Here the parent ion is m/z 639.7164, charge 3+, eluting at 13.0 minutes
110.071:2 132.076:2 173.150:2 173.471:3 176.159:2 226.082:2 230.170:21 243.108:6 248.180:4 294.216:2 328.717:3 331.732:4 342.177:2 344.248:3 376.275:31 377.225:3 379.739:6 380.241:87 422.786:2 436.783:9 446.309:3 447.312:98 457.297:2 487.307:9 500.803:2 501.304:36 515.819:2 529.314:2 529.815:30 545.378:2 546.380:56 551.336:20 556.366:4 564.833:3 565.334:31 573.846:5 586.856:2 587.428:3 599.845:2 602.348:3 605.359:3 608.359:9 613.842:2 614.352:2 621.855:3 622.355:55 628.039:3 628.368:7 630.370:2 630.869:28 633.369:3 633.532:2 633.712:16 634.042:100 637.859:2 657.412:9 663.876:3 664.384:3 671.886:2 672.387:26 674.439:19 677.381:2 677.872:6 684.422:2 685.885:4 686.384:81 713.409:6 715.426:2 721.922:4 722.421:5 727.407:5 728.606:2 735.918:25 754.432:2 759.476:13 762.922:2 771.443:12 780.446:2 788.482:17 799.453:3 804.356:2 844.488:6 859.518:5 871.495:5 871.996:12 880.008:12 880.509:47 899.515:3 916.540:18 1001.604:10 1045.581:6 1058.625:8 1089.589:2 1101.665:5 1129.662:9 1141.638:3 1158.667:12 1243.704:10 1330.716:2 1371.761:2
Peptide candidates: {"[TMT6plex]-K[TMT6plex]GDIEGANQVAK[TMT6plex]": "almost certain, 99%"}
Modified residues: a TMT 6/10/11-plex tag on the N-terminus, a TMT 6/10/11-plex tag on K1 and a TMT 6/10/11-plex tag on K12
Formula: C75[13C]12H148N19[15N]3O25
Theoretical neutral mass: 1916.1300 Da
Mass error: -1.3 ppm
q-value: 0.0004
Species: Chaetomium thermophilum
Neutral mass: 1916.127 Da
Order taken from the database: G2-D3
Ions assigned: 376.275 [y1] | 447.312 [y2] | 546.380 [y3] | 674.439 [y4] | 788.482 [y5] | 859.518 [y6] | 916.540 [y7] | 1045.581 [y8] | 1158.667 [y9] | 1330.716 [y11] | 587.428 [b1] | 294.216 [b1^2+] | 759.476 [b3] | 380.241 [b3^2+] | 436.783 [b4^2+] | 1001.604 [b5] | 501.304 [b5^2+] | 1058.625 [b6] | 529.815 [b6^2+] | 1129.662 [b7] | 565.334 [b7^2+] | 1243.704 [b8] | 622.355 [b8^2+] | 1371.761 [b9] | 686.384 [b9^2+] | 735.918 [b10^2+] | 771.443 [b11^2+] | 657.412 [y4-NH3] | 899.515 [y7-NH3] | 1141.638 [y9-NH3] | 613.842 [b8-NH3^2+] | 677.381 [b9-H2O^2+] | 677.872 [b9-NH3^2+] | 727.407 [b10-NH3^2+] | 762.922 [b11-NH3^2+] | 1101.665 [a7] | 633.712 [p-H2O^3+] | 634.042 [p-NH3^3+] | 243.108 [int NQ] | 342.177 [int NQV] | 230.170 [cleaved tag]

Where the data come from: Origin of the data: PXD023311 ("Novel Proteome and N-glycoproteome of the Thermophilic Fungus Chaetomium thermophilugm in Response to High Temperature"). Taxon: Thermochaetoides thermophila. Protease used: trypsin. Setup: Q Exactive Plus, HCD.